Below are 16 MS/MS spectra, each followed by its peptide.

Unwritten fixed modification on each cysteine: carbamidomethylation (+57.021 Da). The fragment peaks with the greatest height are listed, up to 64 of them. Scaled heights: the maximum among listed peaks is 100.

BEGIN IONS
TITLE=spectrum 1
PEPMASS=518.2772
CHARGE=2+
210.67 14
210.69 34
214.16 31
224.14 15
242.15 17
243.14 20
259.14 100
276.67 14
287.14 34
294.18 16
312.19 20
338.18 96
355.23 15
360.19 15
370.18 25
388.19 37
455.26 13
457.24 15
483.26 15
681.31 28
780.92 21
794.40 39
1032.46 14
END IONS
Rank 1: QILEVDYR
Match confidence: probable, 85%
Mods: none
Monoisotopic mass: 1034.5397 Da
Bond coverage: 3 of 7
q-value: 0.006
Ions assigned: 338.18 -> y2; 681.31 -> y5; 794.40 -> y6; 242.15 -> b2; 355.23 -> b3; 224.14 -> b2-H2O; 214.16 -> a2

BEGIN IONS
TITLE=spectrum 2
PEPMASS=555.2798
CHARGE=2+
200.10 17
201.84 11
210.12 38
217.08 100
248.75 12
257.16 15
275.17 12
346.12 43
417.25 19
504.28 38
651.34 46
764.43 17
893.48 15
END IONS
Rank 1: SEEIFSAAQK
Match confidence: secure, 99%
Mods: none
Monoisotopic mass: 1108.5401 Da
Bond coverage: 6 of 9
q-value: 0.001
Ions assigned: 275.17 -> y2; 417.25 -> y4; 504.28 -> y5; 651.34 -> y6; 764.43 -> y7; 893.48 -> y8; 217.08 -> b2; 346.12 -> b3; 257.16 -> y2-H2O; 200.10 -> internal AQ

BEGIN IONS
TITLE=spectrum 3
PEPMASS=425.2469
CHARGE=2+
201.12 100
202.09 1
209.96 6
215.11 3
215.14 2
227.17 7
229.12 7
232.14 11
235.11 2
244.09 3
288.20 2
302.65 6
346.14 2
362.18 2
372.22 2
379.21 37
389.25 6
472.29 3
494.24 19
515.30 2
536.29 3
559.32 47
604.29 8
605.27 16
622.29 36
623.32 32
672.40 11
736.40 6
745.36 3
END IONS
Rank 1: LLSM(+15.99)TIR
Match confidence: secure, 99%
Mods: oxidation on M4
Monoisotopic mass: 848.4790 Da
Bond coverage: 5 of 6
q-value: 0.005
Ions assigned: 288.20 -> y2; 389.25 -> y3; 536.29 -> y4; 623.32 -> y5; 736.40 -> y6; 227.17 -> b2; 372.22 -> y3-NH3; 472.29 -> y4-CH4SO; 559.32 -> y5-CH4SO; 672.40 -> y6-CH4SO

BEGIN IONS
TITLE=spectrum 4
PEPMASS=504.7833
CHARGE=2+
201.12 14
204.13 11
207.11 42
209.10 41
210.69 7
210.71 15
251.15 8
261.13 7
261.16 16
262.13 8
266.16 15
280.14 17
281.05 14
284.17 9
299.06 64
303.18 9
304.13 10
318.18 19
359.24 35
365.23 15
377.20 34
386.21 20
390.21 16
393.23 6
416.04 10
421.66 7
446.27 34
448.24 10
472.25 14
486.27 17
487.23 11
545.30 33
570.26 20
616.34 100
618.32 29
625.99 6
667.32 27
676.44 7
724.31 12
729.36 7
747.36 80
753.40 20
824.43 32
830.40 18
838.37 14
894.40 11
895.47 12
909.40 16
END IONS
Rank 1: IAAHAADIAR
Match confidence: secure, 99%
Mods: none
Monoisotopic mass: 1007.5512 Da
Bond coverage: 6 of 9
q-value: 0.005
Ions assigned: 359.24 -> y3; 545.30 -> y5; 616.34 -> y6; 753.40 -> y7; 377.20 -> y7++; 824.43 -> y8; 895.47 -> y9; 448.24 -> y9++; 393.23 -> b4; 365.23 -> a4; 280.14 -> internal AAH

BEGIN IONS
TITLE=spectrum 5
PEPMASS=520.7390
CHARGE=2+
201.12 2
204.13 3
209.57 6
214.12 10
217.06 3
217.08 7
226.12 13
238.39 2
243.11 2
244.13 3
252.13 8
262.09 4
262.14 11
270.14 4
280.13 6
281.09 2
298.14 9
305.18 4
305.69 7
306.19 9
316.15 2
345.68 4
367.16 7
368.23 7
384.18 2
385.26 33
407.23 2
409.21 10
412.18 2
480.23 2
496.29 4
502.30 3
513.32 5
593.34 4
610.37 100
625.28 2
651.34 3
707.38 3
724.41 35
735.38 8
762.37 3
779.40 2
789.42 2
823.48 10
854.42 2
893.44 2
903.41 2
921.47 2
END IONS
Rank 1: M(+15.99)NQEIFDK
Match confidence: probable, 90%
Mods: oxidation on M1
Monoisotopic mass: 1039.4644 Da
Bond coverage: 5 of 7
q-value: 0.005
Ions assigned: 262.14 -> y2; 409.21 -> y3; 651.34 -> y5; 779.40 -> y6; 893.44 -> y7; 262.09 -> b2; 244.13 -> y2-H2O; 762.37 -> y6-NH3

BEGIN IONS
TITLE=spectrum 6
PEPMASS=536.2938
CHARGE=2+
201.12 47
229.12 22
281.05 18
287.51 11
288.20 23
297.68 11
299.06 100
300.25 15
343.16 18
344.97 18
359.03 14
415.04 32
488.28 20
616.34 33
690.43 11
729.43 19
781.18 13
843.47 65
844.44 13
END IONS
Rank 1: VENIQAELR
Match confidence: secure, 99%
Mods: none
Monoisotopic mass: 1070.5720 Da
Bond coverage: 5 of 8
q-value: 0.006
Ions assigned: 288.20 -> y2; 488.28 -> y4; 616.34 -> y5; 729.43 -> y6; 843.47 -> y7; 229.12 -> b2; 343.16 -> b3; 201.12 -> a2

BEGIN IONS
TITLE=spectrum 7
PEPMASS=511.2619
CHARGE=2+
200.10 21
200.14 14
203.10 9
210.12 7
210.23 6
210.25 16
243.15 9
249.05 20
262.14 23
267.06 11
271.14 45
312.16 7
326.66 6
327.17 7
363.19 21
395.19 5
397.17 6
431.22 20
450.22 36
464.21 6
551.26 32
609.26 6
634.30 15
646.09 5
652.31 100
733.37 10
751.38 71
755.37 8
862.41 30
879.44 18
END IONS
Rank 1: AAQVTTSTDK
Match confidence: secure, 99%
Mods: none
Monoisotopic mass: 1020.5088 Da
Bond coverage: 7 of 9
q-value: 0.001
Ions assigned: 262.14 -> y2; 363.19 -> y3; 450.22 -> y4; 551.26 -> y5; 652.31 -> y6; 326.66 -> y6++; 751.38 -> y7; 879.44 -> y8; 271.14 -> b3; 634.30 -> y6-H2O; 733.37 -> y7-H2O; 862.41 -> y8-NH3; 431.22 -> y8-H2O++; 243.15 -> a3; 200.10 -> internal AQ; 203.10 -> internal TT

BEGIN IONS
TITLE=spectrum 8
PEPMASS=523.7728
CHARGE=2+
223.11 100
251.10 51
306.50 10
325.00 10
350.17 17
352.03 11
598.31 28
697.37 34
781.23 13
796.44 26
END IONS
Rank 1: SYVVQTGHR
Match confidence: probable, 90%
Mods: none
Monoisotopic mass: 1045.5305 Da
Bond coverage: 3 of 8
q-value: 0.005
Ions assigned: 598.31 -> y5; 697.37 -> y6; 796.44 -> y7; 251.10 -> b2; 350.17 -> b3; 223.11 -> a2

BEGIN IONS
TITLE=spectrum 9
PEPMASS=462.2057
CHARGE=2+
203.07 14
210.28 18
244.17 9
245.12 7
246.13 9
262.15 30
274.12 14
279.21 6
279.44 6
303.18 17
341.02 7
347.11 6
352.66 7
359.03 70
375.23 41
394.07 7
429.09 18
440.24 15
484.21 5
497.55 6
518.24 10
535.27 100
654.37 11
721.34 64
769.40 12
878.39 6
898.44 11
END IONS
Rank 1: SDWCISR
Match confidence: probable, 95%
Mods: only the fixed ones
Monoisotopic mass: 922.3967 Da
Bond coverage: 4 of 6
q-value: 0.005
Ions assigned: 262.15 -> y2; 375.23 -> y3; 535.27 -> y4; 721.34 -> y5; 203.07 -> b2; 245.12 -> y2-NH3; 518.24 -> y4-NH3; 352.66 -> y5-NH3++; 246.13 -> internal CI-CO; 274.12 -> internal CI; 347.11 -> internal WC

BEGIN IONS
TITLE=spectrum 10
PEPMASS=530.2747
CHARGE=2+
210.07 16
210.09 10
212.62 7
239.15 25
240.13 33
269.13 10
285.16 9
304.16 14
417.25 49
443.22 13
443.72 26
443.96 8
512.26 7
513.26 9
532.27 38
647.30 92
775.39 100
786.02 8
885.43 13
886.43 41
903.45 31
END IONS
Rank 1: GVQKDDIER
Match confidence: secure, 99%
Mods: none
Monoisotopic mass: 1058.5356 Da
Bond coverage: 7 of 8
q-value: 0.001
Ions assigned: 304.16 -> y2; 417.25 -> y3; 532.27 -> y4; 647.30 -> y5; 775.39 -> y6; 903.45 -> y7; 285.16 -> b3; 885.43 -> b8; 443.22 -> b8++; 886.43 -> y7-NH3; 443.72 -> y7-NH3++

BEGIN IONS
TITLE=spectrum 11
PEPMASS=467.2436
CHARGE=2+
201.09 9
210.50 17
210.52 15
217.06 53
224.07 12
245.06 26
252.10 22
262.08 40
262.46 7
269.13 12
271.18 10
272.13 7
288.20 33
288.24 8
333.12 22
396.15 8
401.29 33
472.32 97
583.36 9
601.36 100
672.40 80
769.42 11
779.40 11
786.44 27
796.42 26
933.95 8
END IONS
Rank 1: M(+15.99)NAEAIIR
Match confidence: secure, 99%
Mods: oxidation on M1
Monoisotopic mass: 932.4750 Da
Bond coverage: 6 of 7
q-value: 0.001
Ions assigned: 288.20 -> y2; 401.29 -> y3; 472.32 -> y4; 601.36 -> y5; 672.40 -> y6; 786.44 -> y7; 262.08 -> b2; 333.12 -> b3; 271.18 -> y2-NH3; 583.36 -> y5-H2O; 769.42 -> y7-NH3; 245.06 -> b2-NH3; 201.09 -> internal AE

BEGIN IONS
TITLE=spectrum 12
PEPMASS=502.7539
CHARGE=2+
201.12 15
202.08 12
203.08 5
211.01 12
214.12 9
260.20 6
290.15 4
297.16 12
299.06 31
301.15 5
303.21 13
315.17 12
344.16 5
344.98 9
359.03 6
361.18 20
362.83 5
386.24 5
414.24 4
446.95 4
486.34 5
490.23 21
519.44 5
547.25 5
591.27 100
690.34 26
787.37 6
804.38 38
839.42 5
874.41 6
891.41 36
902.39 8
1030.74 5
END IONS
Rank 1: LSNVTEADR
Match confidence: secure, 99%
Mods: none
Monoisotopic mass: 1003.4934 Da
Bond coverage: 7 of 8
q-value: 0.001
Ions assigned: 290.15 -> y2; 361.18 -> y3; 490.23 -> y4; 591.27 -> y5; 690.34 -> y6; 804.38 -> y7; 891.41 -> y8; 201.12 -> b2; 315.17 -> b3; 414.24 -> b4; 344.16 -> y3-NH3; 787.37 -> y7-NH3; 297.16 -> b3-H2O; 386.24 -> a4; 202.08 -> internal SN; 214.12 -> internal NV; 301.15 -> internal SNV

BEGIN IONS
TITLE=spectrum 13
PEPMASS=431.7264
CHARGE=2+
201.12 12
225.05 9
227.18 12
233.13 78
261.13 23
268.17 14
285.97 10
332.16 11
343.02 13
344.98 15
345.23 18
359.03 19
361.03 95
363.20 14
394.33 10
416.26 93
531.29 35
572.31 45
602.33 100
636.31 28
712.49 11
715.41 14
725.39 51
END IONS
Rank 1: M(+15.99)LADAGLR
Match confidence: secure, 99%
Mods: oxidation on M1
Monoisotopic mass: 861.4378 Da
Bond coverage: 5 of 7
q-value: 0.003
Ions assigned: 345.23 -> y3; 416.26 -> y4; 531.29 -> y5; 602.33 -> y6; 715.41 -> y7; 261.13 -> b2; 332.16 -> b3; 268.17 -> b3-CH4SO; 233.13 -> a2

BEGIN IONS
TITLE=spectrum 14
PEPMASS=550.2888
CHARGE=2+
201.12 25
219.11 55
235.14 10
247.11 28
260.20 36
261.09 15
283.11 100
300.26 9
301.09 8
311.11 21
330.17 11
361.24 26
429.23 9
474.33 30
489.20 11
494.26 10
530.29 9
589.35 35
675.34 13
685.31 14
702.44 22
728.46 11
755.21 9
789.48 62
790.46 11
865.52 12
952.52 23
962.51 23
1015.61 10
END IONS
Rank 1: M(+15.99)YSLDLTLK
Match confidence: secure, 99%
Mods: oxidation on M1
Monoisotopic mass: 1098.5631 Da
Bond coverage: 7 of 8
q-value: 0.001
Ions assigned: 260.20 -> y2; 361.24 -> y3; 474.33 -> y4; 589.35 -> y5; 702.44 -> y6; 789.48 -> y7; 952.52 -> y8; 311.11 -> b2; 247.11 -> b2-CH4SO; 675.34 -> b6-CH4SO; 283.11 -> a2; 201.12 -> internal SL; 330.17 -> internal DLT; 429.23 -> internal SLDL

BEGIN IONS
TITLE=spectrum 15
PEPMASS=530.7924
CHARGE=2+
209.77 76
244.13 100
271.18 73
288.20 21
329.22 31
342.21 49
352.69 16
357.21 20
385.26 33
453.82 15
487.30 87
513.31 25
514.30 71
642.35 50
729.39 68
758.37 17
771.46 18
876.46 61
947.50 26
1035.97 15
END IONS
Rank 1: LAFSGAEPIR
Match confidence: secure, 99%
Mods: none
Monoisotopic mass: 1059.5713 Da
Bond coverage: 7 of 9
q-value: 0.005
Ions assigned: 288.20 -> y2; 385.26 -> y3; 514.30 -> y4; 642.35 -> y6; 729.39 -> y7; 876.46 -> y8; 947.50 -> y9; 271.18 -> y2-NH3

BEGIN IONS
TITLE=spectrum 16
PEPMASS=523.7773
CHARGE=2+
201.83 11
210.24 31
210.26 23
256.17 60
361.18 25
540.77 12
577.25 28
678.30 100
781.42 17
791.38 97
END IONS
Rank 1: AAILTSEGER
Match confidence: probable, 90%
Mods: none
Monoisotopic mass: 1045.5404 Da
Bond coverage: 4 of 9
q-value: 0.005
Ions assigned: 361.18 -> y3; 577.25 -> y5; 678.30 -> y6; 791.38 -> y7; 256.17 -> b3

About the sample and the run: The study covers Synechococcus sp. and Picosynechococcus sp. PCC 7002. Conditions of this sample: strain: PCC 7002; material: cells; medium: A+ medium, 37 °C, continuous light; treatment: biotin-phenol 2.5 mM 30 min then H2O2 10 mM 1 min (APEX2 labelling); extract: streptavidin enrichment of biotinylated proteins, on-bead trypsin digest. Protein digestion was performed with trypsin. Acquired on Q Exactive HF-X. Fragment peaks have been charge-reduced to 1+ wherever their charge could be determined.